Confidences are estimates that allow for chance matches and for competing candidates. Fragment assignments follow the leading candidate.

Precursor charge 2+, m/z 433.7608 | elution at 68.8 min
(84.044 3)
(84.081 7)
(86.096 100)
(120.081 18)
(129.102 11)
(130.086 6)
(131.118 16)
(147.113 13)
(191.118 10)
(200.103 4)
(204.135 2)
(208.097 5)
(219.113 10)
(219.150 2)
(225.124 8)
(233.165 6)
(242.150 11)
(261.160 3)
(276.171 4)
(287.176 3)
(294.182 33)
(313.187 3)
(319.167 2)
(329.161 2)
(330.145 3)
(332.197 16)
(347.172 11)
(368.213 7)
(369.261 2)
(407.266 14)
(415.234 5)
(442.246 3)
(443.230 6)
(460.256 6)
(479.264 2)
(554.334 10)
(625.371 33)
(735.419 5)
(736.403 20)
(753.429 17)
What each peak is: 86.096 imm L/I, 294.182 y2, 625.371 y5, 736.403 y6-NH3, 120.081 imm F, 753.429 y6, 332.197 int AFL, 407.266 y3, 147.113 y1, 129.102 y1-H2O, 347.172 int QAF, 242.150 b2, 191.118 int AF-CO, 219.113 int AF, 554.334 y4, 225.124 b2-NH3, 84.081 imm K-NH3, 460.256 b4, 443.230 b4-NH3, 233.165 int FL-CO, 130.086 y1-NH3, 276.171 y2-H2O, 200.103 int QA, 442.246 b4-H2O, 261.160 int FL, 313.187 b3, 84.044 imm Q-NH3, 479.264 int AFLF
Proposed peptides:
1. IQAFLFK: very high, 99%
Chemical formula: C44H67N9O9; Monoisotopic mass: 865.5062 Da; Intensity explained: 88%; Bonds covered: 6 of 6; Species: Pisum sativum; Measured neutral mass: 865.507 Da

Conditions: This sample is of Lathyrus oleraceus origin. Sample conditions: material: chloroplast membrane fraction; extract: sucrose gradient membrane fraction, in-gel tryptic digest. Digestion: trypsin. The measurements were made on Orbitrap Eclipse.